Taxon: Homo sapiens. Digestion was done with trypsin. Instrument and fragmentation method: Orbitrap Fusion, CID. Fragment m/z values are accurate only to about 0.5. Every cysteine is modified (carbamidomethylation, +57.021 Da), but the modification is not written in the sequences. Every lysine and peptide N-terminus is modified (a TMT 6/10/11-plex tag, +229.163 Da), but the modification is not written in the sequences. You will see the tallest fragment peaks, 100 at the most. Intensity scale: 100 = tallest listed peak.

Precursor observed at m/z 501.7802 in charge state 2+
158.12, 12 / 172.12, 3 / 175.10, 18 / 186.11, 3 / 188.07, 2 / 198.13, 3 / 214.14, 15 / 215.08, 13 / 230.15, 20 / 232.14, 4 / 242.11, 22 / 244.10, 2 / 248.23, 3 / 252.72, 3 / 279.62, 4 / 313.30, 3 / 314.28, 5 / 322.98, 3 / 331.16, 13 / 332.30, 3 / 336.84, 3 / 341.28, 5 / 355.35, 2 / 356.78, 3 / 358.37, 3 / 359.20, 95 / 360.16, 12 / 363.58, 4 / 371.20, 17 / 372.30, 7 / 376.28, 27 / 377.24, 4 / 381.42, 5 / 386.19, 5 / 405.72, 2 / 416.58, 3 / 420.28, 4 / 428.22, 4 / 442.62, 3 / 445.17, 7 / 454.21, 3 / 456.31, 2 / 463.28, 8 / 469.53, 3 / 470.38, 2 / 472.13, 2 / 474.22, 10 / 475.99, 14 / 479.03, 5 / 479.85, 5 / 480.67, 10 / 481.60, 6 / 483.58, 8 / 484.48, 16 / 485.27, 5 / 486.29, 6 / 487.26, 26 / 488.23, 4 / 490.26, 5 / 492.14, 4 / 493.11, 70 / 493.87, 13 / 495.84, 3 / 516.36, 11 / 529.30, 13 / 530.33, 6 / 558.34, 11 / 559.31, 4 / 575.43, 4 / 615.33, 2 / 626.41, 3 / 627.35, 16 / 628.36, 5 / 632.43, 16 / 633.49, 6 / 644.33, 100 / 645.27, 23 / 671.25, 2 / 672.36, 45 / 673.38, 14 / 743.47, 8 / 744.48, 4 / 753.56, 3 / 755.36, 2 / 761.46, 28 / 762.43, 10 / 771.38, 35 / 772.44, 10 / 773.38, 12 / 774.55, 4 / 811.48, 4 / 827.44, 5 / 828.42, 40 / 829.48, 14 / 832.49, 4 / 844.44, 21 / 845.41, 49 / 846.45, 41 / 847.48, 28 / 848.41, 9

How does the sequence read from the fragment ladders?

Given a precursor m/z of 501.7802 and a charge of 2+, the neutral mass equals 1001.546 Da.

Take water plus a proton (19.018) as the start and read the y series from the C-terminus:
y1 175.10: +156.08 = R
y2 232.14: +57.04 = G
y4 445.17: +213.03 = a gap, perhaps G + R, or N + V
y5 516.36: +71.19 = A
y6 644.33: +127.97 = Q
Spacing between the final y ion and MH+: 358.22 = E with the terminal +229.16

b ions read from the N-terminal end; the starting point is a proton (1.007):
b1 359.20: +358.19 = E with the terminal +229.16
b2 487.26: +128.06 = Q
b3 558.34: +71.08 = A
b4 672.36: +114.02 = N
b5 771.38: +99.02 = V
b6 828.42: +57.04 = G
Subtracting water and the last b ion from MH+: 156.12 = R

Answer: the peptide is EQANVGR, with calculated mass 1001.546 Da.

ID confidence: confident, 99%
Interpreted peaks: 644.33 is y6, 359.20 is b1, 493.11 is parent-H2O²⁺, 672.36 is b4, 828.42 is b6, 771.38 is b5, 487.26 is b2, 645.27 is y6 13C, 175.10 is y1, 627.35 is y6-NH3, 214.14 is y2-H2O, 673.38 is b4 13C, 829.48 is b6 13C, 331.16 is y3 or a1, 360.16 is b1 13C, 158.12 is y1-NH3, 516.36 is y5, 558.34 is b3, 772.44 is b5 13C, 445.17 is y4, 628.36 is y6-NH3 13C, 428.22 is y4-NH3, 232.14 is y2, 488.23 is b2 13C, 559.31 is b3 13C, 811.48 is b6-NH3